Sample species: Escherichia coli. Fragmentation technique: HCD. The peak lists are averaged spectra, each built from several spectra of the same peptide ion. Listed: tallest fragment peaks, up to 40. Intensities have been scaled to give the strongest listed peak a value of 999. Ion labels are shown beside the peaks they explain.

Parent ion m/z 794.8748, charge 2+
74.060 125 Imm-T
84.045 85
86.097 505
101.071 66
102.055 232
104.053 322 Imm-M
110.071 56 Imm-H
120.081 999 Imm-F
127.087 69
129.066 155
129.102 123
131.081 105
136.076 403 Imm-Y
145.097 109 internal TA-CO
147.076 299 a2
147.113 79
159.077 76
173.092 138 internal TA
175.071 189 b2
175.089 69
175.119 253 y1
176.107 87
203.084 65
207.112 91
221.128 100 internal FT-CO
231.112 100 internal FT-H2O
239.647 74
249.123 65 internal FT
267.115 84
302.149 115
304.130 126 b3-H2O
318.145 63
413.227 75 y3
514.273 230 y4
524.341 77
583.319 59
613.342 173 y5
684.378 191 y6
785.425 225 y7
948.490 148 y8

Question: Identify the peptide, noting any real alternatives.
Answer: SSFTAM[Oxidation]YTAVTTHR
Conf.: secure, 99%

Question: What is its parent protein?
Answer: Glutathione reductase (gor, P06715), residues 373 to 386.

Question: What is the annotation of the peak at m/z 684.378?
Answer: m/z 684.378: y6, the last 6 residues (AVTTHR), charge 1+.

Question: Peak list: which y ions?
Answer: y1, y3, y4, y5, y6, y7 and y8.

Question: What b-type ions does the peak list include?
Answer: b2.